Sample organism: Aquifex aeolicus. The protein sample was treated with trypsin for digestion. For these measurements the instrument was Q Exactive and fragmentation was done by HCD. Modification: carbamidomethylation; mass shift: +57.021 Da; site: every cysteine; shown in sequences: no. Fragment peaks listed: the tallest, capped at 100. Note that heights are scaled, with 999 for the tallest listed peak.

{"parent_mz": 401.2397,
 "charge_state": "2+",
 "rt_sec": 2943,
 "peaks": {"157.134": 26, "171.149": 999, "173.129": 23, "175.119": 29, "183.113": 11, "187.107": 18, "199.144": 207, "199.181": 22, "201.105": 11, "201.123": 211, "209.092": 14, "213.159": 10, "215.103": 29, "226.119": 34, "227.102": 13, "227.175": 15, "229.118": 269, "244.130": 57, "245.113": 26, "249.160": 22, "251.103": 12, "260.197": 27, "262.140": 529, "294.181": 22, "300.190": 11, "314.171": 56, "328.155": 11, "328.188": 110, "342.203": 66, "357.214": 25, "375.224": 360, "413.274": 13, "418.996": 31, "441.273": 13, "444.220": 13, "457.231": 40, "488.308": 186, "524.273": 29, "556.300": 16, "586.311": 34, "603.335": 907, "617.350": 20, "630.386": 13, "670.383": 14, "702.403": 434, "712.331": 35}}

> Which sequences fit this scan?
VVDIIDK, probability 99%

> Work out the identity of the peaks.
171.149: a2
187.107: int. VD-CO
199.144: b2
199.181: int. II-CO
201.123: int. DI-CO
215.103: int. VD
227.175: int. II
229.118: int. DI
244.130: y2-H2O
245.113: y2-NH3
262.140: y2
314.171: b3
328.188: int. VDI
342.203: int. DII
357.214: y3-H2O
375.224: y3
441.273: int. VDII
457.231: int. DIID
488.308: y4
586.311: y5-NH3
603.335: y5
702.403: y6

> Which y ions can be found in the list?
y2, y3, y4, y5 and y6.

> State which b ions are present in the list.
b2 and b3.

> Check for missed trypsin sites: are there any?
No, none.